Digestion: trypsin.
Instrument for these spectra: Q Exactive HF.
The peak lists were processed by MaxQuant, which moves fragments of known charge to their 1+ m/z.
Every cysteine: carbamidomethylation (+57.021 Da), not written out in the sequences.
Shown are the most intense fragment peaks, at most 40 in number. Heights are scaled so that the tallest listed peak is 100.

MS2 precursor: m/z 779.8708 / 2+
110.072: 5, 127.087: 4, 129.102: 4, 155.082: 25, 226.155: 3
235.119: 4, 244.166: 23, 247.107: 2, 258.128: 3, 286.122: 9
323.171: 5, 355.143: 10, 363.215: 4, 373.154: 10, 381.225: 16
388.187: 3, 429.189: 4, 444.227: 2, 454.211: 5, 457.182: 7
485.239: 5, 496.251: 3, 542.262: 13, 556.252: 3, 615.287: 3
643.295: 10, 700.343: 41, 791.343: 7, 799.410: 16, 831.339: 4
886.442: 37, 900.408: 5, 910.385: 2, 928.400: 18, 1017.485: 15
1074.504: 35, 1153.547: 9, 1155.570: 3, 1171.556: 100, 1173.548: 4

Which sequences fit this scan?
- [-17.0265]-QYLPGMSVGFDHPK	0.99

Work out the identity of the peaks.
244.166 (y2) | 381.225 (y3) | 496.251 (y4) | 700.343 (y6) | 799.410 (y7) | 886.442 (y8) | 1017.485 (y9) | 1074.504 (y10) | 1171.556 (y11) | 388.187 (b3) | 485.239 (b4) | 542.262 (b5) | 129.102 (y1-18) | 226.155 (y2-18) | 363.215 (y3-18) | 1153.547 (y11-18) | 247.107 (a2) | 127.087 (internal-PG-28) | 155.082 (internal-PG) | 235.119 (internal-HP) | 286.122 (internal-PGM) | 373.154 (internal-PGMS) | 457.182 (internal-GFDH) | 110.072 (immonium H)

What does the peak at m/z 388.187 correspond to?
The peak at m/z 388.187 belongs to b3, i.e. the first 3 residues (QYL), charge 1+.

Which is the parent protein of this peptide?
PABS domain-containing protein (BJF96_g7138, A0A444S2T1), residues 128 to 141.